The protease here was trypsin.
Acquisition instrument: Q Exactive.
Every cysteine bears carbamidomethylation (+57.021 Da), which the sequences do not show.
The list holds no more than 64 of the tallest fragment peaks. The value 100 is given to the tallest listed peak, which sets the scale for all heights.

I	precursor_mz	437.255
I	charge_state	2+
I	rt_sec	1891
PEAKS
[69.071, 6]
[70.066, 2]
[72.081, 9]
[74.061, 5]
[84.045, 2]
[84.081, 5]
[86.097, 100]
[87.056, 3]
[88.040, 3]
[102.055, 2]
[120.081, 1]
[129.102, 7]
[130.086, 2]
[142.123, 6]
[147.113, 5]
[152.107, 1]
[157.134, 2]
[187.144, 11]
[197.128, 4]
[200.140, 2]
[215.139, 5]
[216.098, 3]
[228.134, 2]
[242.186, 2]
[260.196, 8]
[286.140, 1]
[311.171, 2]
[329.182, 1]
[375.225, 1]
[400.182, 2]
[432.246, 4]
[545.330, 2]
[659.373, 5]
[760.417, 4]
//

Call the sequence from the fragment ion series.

Precursor m/z = 437.255, charge = 2+, neutral mass = 872.495 Da.

y series (read from the C-terminus; start 19.018, water plus a proton):
y1 147.113: +128.095 = K
y2 260.196: +113.083 = L/I
y3 375.225: +115.029 = D
y4 432.246: +57.021 = G
y5 545.330: +113.084 = L/I
y6 659.373: +114.043 = N
y7 760.417: +101.044 = T
Delta mass, final y ion to intact peptide (MH+): 113.09 = L/I

For the b series, read from the N-terminus and start from a proton (1.007):
b2 215.139: +214.132 = tentatively L/I + T, order unknown
b3 329.182: +114.043 = N

Calculated mass 872.497 Da; matched peptide ITNLGDLK. The masses do not tell L from I, so that choice is not read from the ladders.

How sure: 99%
What each peak is: 147.113 -> y(1) | 260.196 -> y(2) | 375.225 -> y(3) | 432.246 -> y(4) | 545.330 -> y(5) | 659.373 -> y(6) | 760.417 -> y(7) | 215.139 -> b(2) | 329.182 -> b(3) | 129.102 -> y(1)-H2O | 130.086 -> y(1)-NH3 | 242.186 -> y(2)-H2O | 197.128 -> b(2)-H2O | 311.171 -> b(3)-H2O | 187.144 -> a(2) | 200.140 -> internal NL-CO | 216.098 -> internal TN | 228.134 -> internal NL | 286.140 -> internal LGD | 400.182 -> internal NLGD | 74.061 -> immonium T | 84.081 -> immonium K-NH3 | 86.097 -> immonium L/I | 87.056 -> immonium N | 88.040 -> immonium D